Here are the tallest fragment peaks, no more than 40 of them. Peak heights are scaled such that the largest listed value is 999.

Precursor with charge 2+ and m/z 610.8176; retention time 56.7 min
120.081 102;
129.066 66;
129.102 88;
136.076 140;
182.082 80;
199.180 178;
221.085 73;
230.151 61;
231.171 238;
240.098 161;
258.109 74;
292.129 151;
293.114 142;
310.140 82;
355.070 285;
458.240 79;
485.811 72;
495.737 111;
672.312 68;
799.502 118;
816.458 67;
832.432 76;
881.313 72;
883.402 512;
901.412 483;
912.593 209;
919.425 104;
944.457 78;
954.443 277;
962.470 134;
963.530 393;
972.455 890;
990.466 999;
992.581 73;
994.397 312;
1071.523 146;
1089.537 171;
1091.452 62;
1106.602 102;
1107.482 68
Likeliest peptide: EQFERQTAVL
P(correct): 0.99
Chemical formula: C53H85N15O18
Matched intensity: 55%
Backbone bonds with an ion: 5 of 9
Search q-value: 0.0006
Observed mass: 1219.621 Da
Residues whose order the peaks leave open: E1-Q2, E4-T7
Marked peaks: imm. F = 120.08; y2 = 231.17; b2-H2O = 240.10; b2 = 258.11; b8++ = 495.74; b5-H2O = 672.31; y7 = 816.46; b7-H2O = 901.41; b7 = 919.43; a8 = 962.47; y8 = 963.53; b8-H2O = 972.46; b8 = 990.47; b9-H2O = 1071.52; b9 = 1089.54

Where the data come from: Sampled organism(s): Homo sapiens. Frozen tumour tissue was homogenised and lysed in CHAPS. MHC I complexes were immunoprecipitated with W6/32, eluted with acid and peptides desalted on C18 stage tips. Runs used a nanoLC Aurora 25 cm C18 column with a 106 min gradient on an Orbitrap Ascend in DDA mode. Digestion: none; peptides measured without protease treatment. Instrument for these spectra: Orbitrap Ascend.